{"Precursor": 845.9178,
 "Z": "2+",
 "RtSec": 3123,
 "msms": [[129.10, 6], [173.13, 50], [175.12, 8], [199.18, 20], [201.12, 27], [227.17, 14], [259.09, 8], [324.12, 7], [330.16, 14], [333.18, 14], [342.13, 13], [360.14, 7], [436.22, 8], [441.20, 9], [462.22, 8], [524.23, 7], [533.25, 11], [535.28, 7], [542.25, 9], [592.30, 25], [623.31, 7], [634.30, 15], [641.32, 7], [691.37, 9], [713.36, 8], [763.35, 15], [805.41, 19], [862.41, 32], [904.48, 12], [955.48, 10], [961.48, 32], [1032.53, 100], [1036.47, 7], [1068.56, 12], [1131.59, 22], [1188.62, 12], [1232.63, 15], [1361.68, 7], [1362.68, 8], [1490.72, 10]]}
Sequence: TVEETVAVVETAEGEK (confidence 99%)
Elemental formula: C71H119N17O30
Mass error: -5.8 ppm
Matched intensity: 70%
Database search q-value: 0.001
Annotation:
mz,ion
129.10,y1-H2O
173.13,a2
201.12,b2
259.09,int. EE
330.16,b3
333.18,y3
342.13,int. EET-H2O
360.14,int. EET
441.20,b4-H2O
462.22,y4
533.25,y5
542.25,b5-H2O
634.30,y6
641.32,b6-H2O
763.35,y7
862.41,y8
961.48,y9
1032.53,y10
1131.59,y11
1232.63,y12
1361.68,y13
1362.68,y13 iso1
1490.72,y14

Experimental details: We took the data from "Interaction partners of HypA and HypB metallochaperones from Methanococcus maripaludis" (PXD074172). The material is from Methanococcus maripaludis. Sample details: material: Strep-Tactin affinity-purified protein complexes. Digestion enzyme: trypsin. Instrument: Orbitrap Fusion Lumos.